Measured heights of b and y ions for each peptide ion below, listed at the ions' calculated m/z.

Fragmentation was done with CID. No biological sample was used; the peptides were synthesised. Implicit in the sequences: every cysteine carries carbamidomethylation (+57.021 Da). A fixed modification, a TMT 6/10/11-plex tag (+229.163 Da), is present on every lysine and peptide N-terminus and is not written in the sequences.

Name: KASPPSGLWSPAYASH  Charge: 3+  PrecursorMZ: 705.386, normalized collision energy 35
  (735.429 1000) = b10++
  (819.474 820) = b12++
  (936.525 770) = b14++
  (598.874 630) = b8++
  (901.006 590) = b13++
  (980.041 550) = b15++
  (685.330 460) = y13++
  (691.913 460) = b9++
  (645.299 300) = y6+
  (745.497 260) = b3+
  (542.332 220) = b7++
  (373.252 160) = b3++
  (658.465 120) = b2+
  (243.109 110) = y2+
  (732.331 110) = y7+
  (477.209 90) = y4+
  (918.410 90) = y8+
  (1196.740 90) = b8+
  (513.821 80) = b6++
  (1469.852 80) = b10+
  (544.762 70) = y10++
  (587.428 70) = b1+
  (314.146 60) = y3+
  (588.278 50) = y11++
  (636.804 50) = y12++
  (1369.654 50) = y13+
  (1382.820 50) = b9+
  (329.736 40) = b2++
  (783.956 40) = b11++
  (459.709 30) = y8++
  (548.246 30) = y5+
  (728.846 30) = y14++
  (842.550 30) = b4+
  (939.603 30) = b5+
  (1083.656 30) = b7+
  (1088.516 30) = y10+
  (294.218 20) = b1++
  (421.779 20) = b4++
  (764.365 20) = y15++
  (1026.635 20) = b6+
  (1175.548 20) = y11+
  (1272.601 20) = y12+
  (470.305 10) = b5++
  (1031.495 10) = y9+

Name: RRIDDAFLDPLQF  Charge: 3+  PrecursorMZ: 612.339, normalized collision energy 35
  (666.367 1000) = b9++
  (771.435 650) = b11++
  (835.465 360) = b12++
  (504.282 130) = y4+
  (714.893 120) = b10++
  (552.312 70) = b7++
  (443.259 60) = b5++
  (386.271 40) = b1+
  (294.145 30) = y2+
  (770.483 30) = b4+
  (542.372 20) = b2+
  (1065.525 20) = y9+
  (478.777 10) = b6++

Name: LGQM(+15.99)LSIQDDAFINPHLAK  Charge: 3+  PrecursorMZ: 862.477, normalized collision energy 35
  (794.509 1000) = y5+
  (560.397 615) = y3+
  (447.313 539) = y2+
  (397.758 500) = y5++
  (908.552 423) = y6+
  (620.374 308) = y9++
  (1070.059 308) = b17++
  (697.456 269) = y4+
  (988.570 269) = b7+
  (1013.517 269) = b16++
  (349.232 231) = y4++
  (376.276 231) = y1+
  (788.454 231) = b5+
  (677.888 192) = y10++
  (1021.636 192) = y7+
  (1105.578 154) = b18++
  (454.779 115) = y6++
  (875.486 115) = b6+
  (1116.628 115) = b8+
  (1346.682 115) = b10+
  (1417.719 115) = b11+
  (1677.872 115) = b13+
  (343.254 77) = b1+
  (511.321 77) = y7++
  (528.334 77) = b3+
  (584.856 77) = y8++
  (675.370 77) = b4+
  (799.430 77) = y12++
  (1168.704 77) = y8+
  (1231.655 77) = b9+
  (1564.788 77) = b12+
  (1791.915 77) = b14+
  (899.488 38) = y14++

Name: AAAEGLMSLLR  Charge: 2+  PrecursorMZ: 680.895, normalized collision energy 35
  (789.465 1000) = y7+
  (572.324 770) = b4+
  (742.430 750) = b6+
  (1060.582 720) = y10+
  (989.545 550) = y9+
  (372.244 460) = b2+
  (629.346 440) = b5+
  (301.207 430) = b1+
  (1186.670 410) = b10+
  (918.508 400) = y8+
  (960.502 370) = b8+
  (873.470 360) = b7+
  (443.282 350) = b3+
  (1073.586 230) = b9+
  (619.360 170) = y5+
  (488.319 110) = y4+
  (732.444 80) = y6+
  (401.287 60) = y3+
  (288.203 40) = y2+
  (459.758 20) = y8++
  (530.795 20) = y10++
  (366.725 10) = y6++

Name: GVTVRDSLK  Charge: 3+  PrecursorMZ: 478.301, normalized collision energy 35
  (376.276 1000) = y1+
  (429.256 650) = b6++
  (576.392 550) = y3+
  (691.419 400) = y4+
  (371.742 360) = b5++
  (586.376 360) = b4+
  (489.360 330) = y2+
  (487.308 300) = b3+
  (386.260 200) = b2+
  (529.314 180) = b8++
  (524.322 100) = y7++
  (287.192 50) = b1+
  (573.856 50) = y8++
  (424.264 40) = y5++
  (188.642 30) = y1++
  (857.504 20) = b6+
  (245.184 10) = y2++
  (1057.620 10) = b8+

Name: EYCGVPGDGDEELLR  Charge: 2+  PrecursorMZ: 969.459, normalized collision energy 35
  (838.397 1000) = b5+
  (831.421 970) = y7+
  (1100.522 970) = y10+
  (1107.498 800) = b8+
  (659.372 480) = y5+
  (739.328 310) = b4+
  (1279.546 300) = b10+
  (946.448 130) = y8+
  (1256.612 120) = y12+
  (1579.706 120) = y14+
  (682.307 110) = b3+
  (1416.642 90) = y13+
  (522.276 80) = b2+
  (530.330 80) = y4+
  (1537.631 80) = b12+
  (359.213 70) = b1+
  (1408.589 70) = b11+
  (1763.800 70) = b14+
  (1003.469 50) = y9+
  (401.287 40) = y3+
  (1650.715 40) = b13+
  (935.449 30) = b6+
  (992.471 30) = b7+
  (1199.590 30) = y11+
  (473.727 20) = y8++
  (774.399 20) = y6+
  (708.825 10) = y13++
  (790.357 10) = y14++

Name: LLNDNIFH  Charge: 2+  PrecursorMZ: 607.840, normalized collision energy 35
  (1059.604 1000) = b7+
  (912.535 730) = b6+
  (799.451 310) = b5+
  (303.145 300) = y2+
  (685.408 290) = b4+
  (530.272 160) = y4+
  (570.381 60) = b3+
  (343.254 40) = b1+
  (416.229 30) = y3+
  (456.338 30) = b2+
  (872.426 30) = y7+
  (759.342 20) = y6+